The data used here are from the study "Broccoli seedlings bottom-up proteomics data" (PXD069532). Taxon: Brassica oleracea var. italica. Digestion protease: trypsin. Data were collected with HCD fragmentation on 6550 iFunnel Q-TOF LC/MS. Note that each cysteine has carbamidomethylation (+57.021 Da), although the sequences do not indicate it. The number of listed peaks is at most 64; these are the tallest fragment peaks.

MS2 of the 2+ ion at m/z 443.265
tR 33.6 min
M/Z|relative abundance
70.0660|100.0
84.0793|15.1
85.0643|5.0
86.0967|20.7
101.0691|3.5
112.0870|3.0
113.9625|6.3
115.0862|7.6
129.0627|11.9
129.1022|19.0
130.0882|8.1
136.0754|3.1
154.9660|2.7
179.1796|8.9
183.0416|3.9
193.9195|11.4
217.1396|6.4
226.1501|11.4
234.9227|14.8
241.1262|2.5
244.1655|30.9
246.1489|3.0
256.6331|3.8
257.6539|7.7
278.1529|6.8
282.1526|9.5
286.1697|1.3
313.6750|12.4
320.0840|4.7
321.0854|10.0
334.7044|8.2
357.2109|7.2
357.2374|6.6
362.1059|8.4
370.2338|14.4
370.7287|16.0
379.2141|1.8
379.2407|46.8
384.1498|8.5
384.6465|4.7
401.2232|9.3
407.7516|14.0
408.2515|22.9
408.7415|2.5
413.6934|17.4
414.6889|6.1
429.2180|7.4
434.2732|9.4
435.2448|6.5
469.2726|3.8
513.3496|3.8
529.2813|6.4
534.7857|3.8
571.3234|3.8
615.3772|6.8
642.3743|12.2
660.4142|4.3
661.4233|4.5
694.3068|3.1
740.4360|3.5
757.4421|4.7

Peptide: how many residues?
Peptide length = 8 residues.

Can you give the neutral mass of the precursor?
Neutral mass = 2 × (m/z − 1.00728) = 884.515 Da.

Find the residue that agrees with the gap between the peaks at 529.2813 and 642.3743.
Gap 113.0930: leucine or isoleucine (L/I), residue mass 113.0841.

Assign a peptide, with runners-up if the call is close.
{"AGPFRIPK": "very strong, 99%"}

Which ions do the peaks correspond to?
70.0660: imm P, 84.0793: imm K-NH3, 86.0967: imm L/I, 101.0691: a_2, 112.0870: imm R-NH3, 129.1022: y_1-H2O, 130.0882: y_1-NH3, 244.1655: y_2, 256.6331: b_5-NH3++, 370.7287: y_6-NH3++, 379.2407: y_6++, 407.7516: y_7++, 513.3496: y_4, 529.2813: b_5, 642.3743: b_6, 660.4142: y_5, 740.4360: y_6-NH3

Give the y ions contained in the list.
y2, y4, y5, y6 and y7.

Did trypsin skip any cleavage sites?
The count is 1, after R5.

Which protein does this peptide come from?
Bifunctional inhibitor/plant lipid transfer protein/seed storage helical domain-containing protein (BOLC3T13500H, A0A3P6A066), residues 39 to 46 (not unique: other genes encoding it, 7).